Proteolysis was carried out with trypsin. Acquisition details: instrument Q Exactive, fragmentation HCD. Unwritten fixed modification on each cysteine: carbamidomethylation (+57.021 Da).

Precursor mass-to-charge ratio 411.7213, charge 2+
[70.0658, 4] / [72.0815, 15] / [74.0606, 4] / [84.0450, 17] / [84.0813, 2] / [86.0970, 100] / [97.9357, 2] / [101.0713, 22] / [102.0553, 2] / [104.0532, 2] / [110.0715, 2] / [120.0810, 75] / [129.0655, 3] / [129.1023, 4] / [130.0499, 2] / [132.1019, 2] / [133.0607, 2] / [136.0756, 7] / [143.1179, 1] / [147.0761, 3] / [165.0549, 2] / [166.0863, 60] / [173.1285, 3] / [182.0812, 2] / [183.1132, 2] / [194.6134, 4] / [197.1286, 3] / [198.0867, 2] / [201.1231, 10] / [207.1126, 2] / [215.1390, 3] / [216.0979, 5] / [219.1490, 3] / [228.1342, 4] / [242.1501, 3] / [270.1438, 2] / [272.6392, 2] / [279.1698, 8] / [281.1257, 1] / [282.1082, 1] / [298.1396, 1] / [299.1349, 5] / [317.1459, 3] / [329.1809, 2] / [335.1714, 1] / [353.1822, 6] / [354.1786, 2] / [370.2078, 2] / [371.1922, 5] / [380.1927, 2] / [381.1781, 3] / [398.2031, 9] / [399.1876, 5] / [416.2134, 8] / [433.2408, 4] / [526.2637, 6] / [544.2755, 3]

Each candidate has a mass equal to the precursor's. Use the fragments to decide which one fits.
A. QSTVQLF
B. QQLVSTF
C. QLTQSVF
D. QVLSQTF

Best fit: A
Matched b and y ions stand at 6 for A, 2 for B, 2 for C and 2 for D.

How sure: probable, 95%
Ions assigned: 72.0815 (imm V); 74.0606 (imm T); 84.0450 (imm Q-17); 86.0970 (imm L/I); 101.0713 (a1); 120.0810 (imm F); 166.0863 (y1); 173.1285 (internal TV-28); 183.1132 (internal TV-18); 198.0867 (b2-18); 201.1231 (internal TV); 216.0979 (b2); 228.1342 (internal VQ); 242.1501 (internal QL); 279.1698 (y2); 299.1349 (b3-18); 317.1459 (b3); 329.1809 (internal TVQ); 398.2031 (b4-18); 399.1876 (b4-17); 416.2134 (b4); 526.2637 (b5-18); 544.2755 (b5)